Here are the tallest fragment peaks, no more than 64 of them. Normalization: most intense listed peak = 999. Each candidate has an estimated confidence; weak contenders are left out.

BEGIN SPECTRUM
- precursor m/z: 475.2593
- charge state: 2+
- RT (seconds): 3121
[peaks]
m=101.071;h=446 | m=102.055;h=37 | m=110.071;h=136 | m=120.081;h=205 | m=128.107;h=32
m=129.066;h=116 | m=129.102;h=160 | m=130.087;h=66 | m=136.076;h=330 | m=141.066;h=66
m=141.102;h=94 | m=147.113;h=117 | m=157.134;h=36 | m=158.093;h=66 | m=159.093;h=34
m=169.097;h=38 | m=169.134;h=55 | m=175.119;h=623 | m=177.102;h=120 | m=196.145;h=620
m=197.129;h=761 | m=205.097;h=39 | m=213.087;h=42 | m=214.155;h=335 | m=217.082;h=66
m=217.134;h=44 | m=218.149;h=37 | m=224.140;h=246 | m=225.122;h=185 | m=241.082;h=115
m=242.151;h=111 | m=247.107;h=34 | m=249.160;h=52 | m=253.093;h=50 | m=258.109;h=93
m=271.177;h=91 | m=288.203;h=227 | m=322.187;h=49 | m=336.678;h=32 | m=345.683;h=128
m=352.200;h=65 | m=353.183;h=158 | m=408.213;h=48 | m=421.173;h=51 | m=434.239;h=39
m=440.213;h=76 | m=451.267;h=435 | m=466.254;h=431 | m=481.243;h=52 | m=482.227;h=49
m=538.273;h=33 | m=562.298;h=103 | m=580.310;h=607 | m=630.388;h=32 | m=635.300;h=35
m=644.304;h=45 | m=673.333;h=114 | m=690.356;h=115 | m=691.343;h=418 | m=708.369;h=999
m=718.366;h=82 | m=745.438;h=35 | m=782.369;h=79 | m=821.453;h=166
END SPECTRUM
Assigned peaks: y(1) 175.119, y(2) 288.203, y(3) 451.267, y(4) 580.310, y(5) 708.369, y(6) 821.453, b(2) 242.151, y(1)-NH3 158.093, y(2)-NH3 271.177, y(3)-NH3 434.239, y(4)-H2O 562.298, y(5)-H2O 690.356, y(5)-NH3 691.343, y(5)-H2O^2 345.683, b(2)-H2O 224.140, b(2)-NH3 225.122, b(3)-H2O 352.200, b(3)-NH3 353.183, b(4)-H2O 481.243, b(4)-NH3 482.227, b(5)-H2O 644.304, a(1) 101.071, a(2) 214.155, precursor-H2O^2 466.254, QE internal 258.109, QEY internal 421.173, E immonium 102.055, Y immonium 136.076
Suggested sequence: QLQEYIR (prob. 99%)
Chemical formula: C42H68N12O13; Backbone bonds with an ion: 6 of 6; Protein: Bm44 (Bm44, Q75RW2); Location: 149-155; Protein's organism: Bombyx mori; Stretches of unproven order: none

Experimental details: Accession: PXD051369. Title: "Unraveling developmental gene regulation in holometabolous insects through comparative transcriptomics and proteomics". This sample is of Bombyx mori origin. Sample details: material: whole animal; time: egg, freshly laid (white); stage: egg. The protein sample was treated with trypsin for digestion. Spectra were recorded on Orbitrap Exploris 480 using HCD fragmentation.